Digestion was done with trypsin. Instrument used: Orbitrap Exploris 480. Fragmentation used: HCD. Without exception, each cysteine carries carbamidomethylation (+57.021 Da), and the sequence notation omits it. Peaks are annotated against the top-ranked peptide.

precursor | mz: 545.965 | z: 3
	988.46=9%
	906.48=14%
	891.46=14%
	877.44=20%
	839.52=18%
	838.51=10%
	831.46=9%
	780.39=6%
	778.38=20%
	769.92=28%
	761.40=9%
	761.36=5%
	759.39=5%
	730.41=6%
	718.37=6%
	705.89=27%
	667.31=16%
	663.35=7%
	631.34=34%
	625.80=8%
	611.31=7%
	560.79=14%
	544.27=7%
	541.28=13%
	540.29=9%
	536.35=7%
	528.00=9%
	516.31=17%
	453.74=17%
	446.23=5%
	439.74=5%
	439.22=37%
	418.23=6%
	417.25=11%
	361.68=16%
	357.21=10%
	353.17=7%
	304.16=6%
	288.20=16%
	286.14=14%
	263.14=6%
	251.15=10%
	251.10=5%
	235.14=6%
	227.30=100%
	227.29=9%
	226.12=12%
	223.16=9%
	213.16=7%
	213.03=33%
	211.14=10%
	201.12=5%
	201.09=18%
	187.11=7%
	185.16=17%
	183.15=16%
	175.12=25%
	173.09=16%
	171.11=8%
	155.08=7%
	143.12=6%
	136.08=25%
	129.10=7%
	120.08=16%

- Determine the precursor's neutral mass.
  1634.873 Da; that is (m/z − 1.00728) times 3.

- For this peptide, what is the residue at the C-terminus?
  Arginine, i.e. R.

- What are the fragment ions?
  y1+ +R 175.12, y2+ +E 304.16, y3+ +L 417.25, y4+ +V 516.31, y5+ +D 631.34, y6+ +V 730.41, y12++ 705.89, y13++ +Q 769.92, b2+ +PQ 226.12, b6++ 361.68, b7++ +L 418.23, b8+ +A 906.48, b8++ 453.74, b10++ +VD 560.79, y13-NH3++ 761.40, b6-NH3++ 353.17, prec-NH3+++ 540.29, int(AVD) 286.14

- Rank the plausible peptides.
  PQQRPDLAVDVLER
Probability: 99%

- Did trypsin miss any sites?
  Zero.

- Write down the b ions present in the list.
  b2, b6, b7, b8 and b10.